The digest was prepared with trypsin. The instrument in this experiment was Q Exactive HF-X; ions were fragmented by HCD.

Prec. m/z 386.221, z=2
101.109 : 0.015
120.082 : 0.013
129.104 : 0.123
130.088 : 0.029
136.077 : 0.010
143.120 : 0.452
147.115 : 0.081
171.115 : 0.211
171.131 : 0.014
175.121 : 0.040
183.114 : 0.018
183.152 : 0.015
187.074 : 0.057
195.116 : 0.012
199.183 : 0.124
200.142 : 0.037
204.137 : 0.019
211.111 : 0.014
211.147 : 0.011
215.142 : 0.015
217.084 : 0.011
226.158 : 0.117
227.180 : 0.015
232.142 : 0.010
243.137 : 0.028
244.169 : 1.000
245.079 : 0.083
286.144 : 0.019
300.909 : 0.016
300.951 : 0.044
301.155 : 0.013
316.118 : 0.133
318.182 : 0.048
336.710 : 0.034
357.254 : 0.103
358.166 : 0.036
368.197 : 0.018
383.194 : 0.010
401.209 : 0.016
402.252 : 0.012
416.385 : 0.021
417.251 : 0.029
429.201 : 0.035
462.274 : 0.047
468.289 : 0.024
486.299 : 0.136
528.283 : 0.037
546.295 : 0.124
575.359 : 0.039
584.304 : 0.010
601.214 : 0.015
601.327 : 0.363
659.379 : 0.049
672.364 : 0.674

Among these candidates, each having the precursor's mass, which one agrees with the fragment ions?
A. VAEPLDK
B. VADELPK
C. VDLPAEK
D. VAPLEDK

VADELPK (B). Matched b and y ion counts: 4 for A, 8 for B, 2 for C and 4 for D.

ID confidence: high, 99%
Interpreted peaks: 147.115 -> y1+ | 244.169 -> y2+ | 357.254 -> y3+ | 486.299 -> y4+ | 601.327 -> y5+ | 672.364 -> y6+ | 171.115 -> b2+ | 286.144 -> b3+ | 129.104 -> y1-H2O+ | 130.088 -> y1-NH3+ | 226.158 -> y2-H2O+ | 468.289 -> y4-H2O+ | 584.304 -> y5-NH3+ | 143.120 -> a2+ | 183.152 -> int LP-CO | 187.074 -> int AD | 211.147 -> int LP | 215.142 -> int EL-CO | 217.084 -> int DE-CO | 243.137 -> int EL | 245.079 -> int DE | 316.118 -> int ADE | 358.166 -> int DEL | 429.201 -> int ADEL | 101.109 -> immonium K